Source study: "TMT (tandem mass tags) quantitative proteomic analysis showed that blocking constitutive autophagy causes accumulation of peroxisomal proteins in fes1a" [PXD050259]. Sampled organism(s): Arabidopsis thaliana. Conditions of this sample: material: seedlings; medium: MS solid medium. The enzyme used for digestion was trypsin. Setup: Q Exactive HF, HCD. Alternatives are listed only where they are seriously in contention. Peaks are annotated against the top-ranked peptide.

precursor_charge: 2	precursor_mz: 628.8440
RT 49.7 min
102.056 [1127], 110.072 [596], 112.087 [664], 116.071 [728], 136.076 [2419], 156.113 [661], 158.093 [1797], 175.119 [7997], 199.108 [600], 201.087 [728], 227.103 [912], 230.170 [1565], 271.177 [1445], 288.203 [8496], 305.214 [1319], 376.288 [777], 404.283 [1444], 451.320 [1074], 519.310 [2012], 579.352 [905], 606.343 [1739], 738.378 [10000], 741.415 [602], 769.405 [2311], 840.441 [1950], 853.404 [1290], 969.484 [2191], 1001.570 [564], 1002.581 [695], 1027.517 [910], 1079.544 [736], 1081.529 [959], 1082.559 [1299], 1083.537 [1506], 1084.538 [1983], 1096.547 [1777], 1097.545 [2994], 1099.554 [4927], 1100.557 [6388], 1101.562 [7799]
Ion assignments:
y1+: 175.119
y2+: 288.203
y6+: 738.378
y7+: 853.404
b1+: 404.283
b2+: 519.310
b3+: 606.343
b4+: 769.405
b5+: 840.441
b6+: 969.484
b7+: 1082.559
y1-NH3+: 158.093
y2-NH3+: 271.177
a1+: 376.288
internal-AE: 201.087
imm E: 102.056
imm R-NH3: 112.087
imm Y: 136.076
tag ion: 305.214
Sequences that fit:
- [TMTpro]-VDSYAELR - firm
PTMs: a TMTpro tag on the N-terminus
Mass error: +0.1 ppm
Matched intensity: 57%
Cleavages seen: 7 of 7
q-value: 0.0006
Observed mass: 1255.673 Da
Stretches of unproven order: none